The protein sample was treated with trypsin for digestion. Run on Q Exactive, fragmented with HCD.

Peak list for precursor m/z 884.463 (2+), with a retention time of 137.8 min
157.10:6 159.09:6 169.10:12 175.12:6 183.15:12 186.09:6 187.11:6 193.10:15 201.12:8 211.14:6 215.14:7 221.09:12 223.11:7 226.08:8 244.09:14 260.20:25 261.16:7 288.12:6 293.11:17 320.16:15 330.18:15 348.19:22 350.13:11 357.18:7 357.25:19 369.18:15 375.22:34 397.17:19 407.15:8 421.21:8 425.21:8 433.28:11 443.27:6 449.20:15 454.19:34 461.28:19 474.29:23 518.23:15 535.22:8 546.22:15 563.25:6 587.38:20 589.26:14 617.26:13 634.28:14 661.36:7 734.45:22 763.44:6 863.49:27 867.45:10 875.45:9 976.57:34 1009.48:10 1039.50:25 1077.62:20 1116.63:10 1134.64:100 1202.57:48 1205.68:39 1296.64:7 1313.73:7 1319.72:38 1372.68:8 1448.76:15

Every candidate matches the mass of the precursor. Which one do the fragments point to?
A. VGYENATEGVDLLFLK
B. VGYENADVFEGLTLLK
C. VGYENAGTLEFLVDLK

(C)
For the b and y ions, the match counts are 10 for A, 10 for B and 17 for C.

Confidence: high, 99%
Explained peaks: 1134.64 y10 | 1205.68 y11 | 1319.72 y12 | 375.22 y3 | 976.57 y8 | 863.49 y7 | 260.20 y2 | 474.29 y4 | 734.45 y6 | 1077.62 y9 | 587.38 y5 | 293.11 YE internal | 546.22 b5-NH3 | 449.20 b4 | 320.16 b3 | 1448.76 y13 | 193.10 GY-CO internal | 634.28 b6 | 244.09 EN internal | 617.26 b6-NH3 | 221.09 GY internal | 350.13 GYE internal | 1116.63 y10-H2O | 875.45 p-H2O^2 | 226.08 EN-H2O internal | 421.21 a4 | 407.15 YEN internal | 215.14 TL internal | 261.16 FL internal | 563.25 b5 | 157.10 b2 | 186.09 NA internal